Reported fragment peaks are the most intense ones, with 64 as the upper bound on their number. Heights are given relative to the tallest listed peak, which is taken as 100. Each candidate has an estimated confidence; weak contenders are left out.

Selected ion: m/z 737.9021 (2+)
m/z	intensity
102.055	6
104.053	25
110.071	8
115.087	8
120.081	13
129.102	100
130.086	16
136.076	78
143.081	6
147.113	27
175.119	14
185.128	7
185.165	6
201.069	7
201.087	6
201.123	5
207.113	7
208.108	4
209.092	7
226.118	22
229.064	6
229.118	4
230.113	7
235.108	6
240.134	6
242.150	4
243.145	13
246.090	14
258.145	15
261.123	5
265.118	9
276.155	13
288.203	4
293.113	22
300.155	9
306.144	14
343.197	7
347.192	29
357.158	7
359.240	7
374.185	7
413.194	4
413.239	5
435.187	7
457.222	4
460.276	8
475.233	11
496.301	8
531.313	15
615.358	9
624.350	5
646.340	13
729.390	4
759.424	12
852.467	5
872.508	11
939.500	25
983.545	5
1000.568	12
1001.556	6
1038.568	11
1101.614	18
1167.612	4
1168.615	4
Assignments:
- immonium E, 102.055
- immonium M, 104.053
- y1-H2O, 129.102
- y1-NH3, 130.086
- y1, 147.113
- b2-NH3, 229.064
- b2, 246.090
- y2-H2O, 258.145
- y2, 276.155
- int(IDA), 300.155
- int(TQL), 343.197
- y3, 347.192
- b3-NH3, 357.158
- b3, 374.185
- int(LIDA), 413.239
- b4-H2O, 457.222
- y4, 460.276
- b4, 475.233
- y5, 531.313
- y11++, 615.358
- y6, 646.340
- prec-NH3++, 729.390
- y7, 759.424
- y8, 872.508
- y9-NH3, 983.545
- y9, 1000.568
- y10, 1101.614
Candidate: MNKTQLIDAIAEK (99%)
Calculated mass: 1473.7861 Da | Precursor mass error: +2.4 ppm | Intensity explained: 52% | Backbone bonds with an ion: 11 of 12 | Source protein: DNA-binding protein HU-alpha (hupA, B6ENB2) | Taxon: Aliivibrio salmonicida | Measured neutral mass: 1473.790 Da | Stretches of unproven order: M1-N2
Probably co-isolated: AAYEVSDLQHAIR [z=2] - b2 143.081, y1 175.119, y2 288.203, b3 306.144, y3 359.240, b4 435.187, y4 496.301, y7 852.467, y8 939.500, y9 1038.568, y10 1167.612

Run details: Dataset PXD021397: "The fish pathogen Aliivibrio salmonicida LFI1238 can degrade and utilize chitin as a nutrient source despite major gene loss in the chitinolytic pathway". Sample origin: Aliivibrio salmonicida LFI1238. The sample: strain: LFI1238; medium: minimal medium with 1% beta-chitin as sole carbon source; time: mid-exponential phase. The digest was prepared with trypsin. Instrument used: Q Exactive. Fragmentation used: HCD.